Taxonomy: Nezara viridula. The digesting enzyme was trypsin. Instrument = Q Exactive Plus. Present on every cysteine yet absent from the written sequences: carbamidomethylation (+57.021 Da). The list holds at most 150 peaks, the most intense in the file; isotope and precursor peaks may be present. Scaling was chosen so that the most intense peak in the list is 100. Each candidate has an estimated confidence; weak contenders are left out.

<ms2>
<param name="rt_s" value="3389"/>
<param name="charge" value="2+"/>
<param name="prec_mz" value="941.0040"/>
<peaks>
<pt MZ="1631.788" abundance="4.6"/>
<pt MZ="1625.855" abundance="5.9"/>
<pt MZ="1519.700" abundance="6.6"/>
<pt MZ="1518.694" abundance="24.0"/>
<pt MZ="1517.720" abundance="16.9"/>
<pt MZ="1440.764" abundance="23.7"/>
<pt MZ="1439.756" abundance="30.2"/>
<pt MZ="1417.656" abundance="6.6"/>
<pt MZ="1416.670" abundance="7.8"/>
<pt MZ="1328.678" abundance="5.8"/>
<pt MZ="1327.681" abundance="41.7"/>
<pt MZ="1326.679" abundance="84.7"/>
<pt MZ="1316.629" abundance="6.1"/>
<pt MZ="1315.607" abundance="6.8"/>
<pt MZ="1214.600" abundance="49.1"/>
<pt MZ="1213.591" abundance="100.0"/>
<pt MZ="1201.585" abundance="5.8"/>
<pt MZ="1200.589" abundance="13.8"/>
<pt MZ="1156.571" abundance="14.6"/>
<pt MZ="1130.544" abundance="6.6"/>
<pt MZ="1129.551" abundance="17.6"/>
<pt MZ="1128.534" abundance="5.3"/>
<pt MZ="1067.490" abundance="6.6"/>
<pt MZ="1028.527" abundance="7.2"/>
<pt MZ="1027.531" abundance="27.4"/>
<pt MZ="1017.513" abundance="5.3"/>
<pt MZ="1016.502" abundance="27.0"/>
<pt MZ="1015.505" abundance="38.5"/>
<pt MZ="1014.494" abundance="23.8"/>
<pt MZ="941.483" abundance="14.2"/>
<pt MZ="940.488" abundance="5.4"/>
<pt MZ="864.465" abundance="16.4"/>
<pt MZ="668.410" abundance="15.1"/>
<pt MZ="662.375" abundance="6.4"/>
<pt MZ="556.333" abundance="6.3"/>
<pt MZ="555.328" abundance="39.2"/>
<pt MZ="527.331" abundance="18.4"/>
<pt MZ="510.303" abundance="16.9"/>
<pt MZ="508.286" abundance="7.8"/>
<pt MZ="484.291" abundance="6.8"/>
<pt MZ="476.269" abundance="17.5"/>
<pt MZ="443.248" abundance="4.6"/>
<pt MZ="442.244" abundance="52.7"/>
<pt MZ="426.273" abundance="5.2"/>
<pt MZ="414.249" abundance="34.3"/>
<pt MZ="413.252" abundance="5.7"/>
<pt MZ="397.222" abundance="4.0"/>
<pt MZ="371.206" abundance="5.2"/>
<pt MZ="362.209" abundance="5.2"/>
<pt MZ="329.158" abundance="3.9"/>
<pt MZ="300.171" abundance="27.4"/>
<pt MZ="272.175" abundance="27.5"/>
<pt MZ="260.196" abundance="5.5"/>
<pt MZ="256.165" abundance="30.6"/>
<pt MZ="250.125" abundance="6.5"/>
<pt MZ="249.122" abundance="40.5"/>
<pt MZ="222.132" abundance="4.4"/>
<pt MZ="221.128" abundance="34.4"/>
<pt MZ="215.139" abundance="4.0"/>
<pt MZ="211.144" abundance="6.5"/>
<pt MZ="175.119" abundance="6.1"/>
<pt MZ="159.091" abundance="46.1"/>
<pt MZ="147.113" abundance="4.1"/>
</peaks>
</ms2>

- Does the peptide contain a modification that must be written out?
  No, none.

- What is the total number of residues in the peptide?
  A total of 17 residues.

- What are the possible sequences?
  AALWILGEYTTSVTDIK (prob. 0.99)

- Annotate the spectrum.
  - 147.113: y1
- 159.091: Imm-W
- 256.165: b3
- 260.196: y2
- 272.175: LW-CO internal
- 300.171: LW internal
- 371.206: ALW internal
- 413.252: LWI internal
- 414.249: a4
- 442.244: b4
- 443.248: b4+i
- 476.269: y4
- 484.291: ALWI internal
- 527.331: a5
- 555.328: b5
- 556.333: b5+i
- 662.375: y6
- 668.410: b6
- 864.465: y8
- 1027.531: y9
- 1028.527: y9+i
- 1156.571: y10
- 1213.591: y11
- 1214.600: y11+i
- 1326.679: y12
- 1327.681: y12+i
- 1328.678: y12+2i
- 1439.756: y13
- 1440.764: y13+i
- 1625.855: y14

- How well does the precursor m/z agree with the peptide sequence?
  Since the calculated m/z is 941.0038, the error works out to +0.2 ppm.

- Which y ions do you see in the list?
  y1, y2, y4, y6, y8, y9, y10, y11, y12, y13 and y14.

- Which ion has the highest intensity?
  m/z 1213.591 corresponds to y11, i.e. the last 11 residues (GEYTTSVTDIK), charge 1+.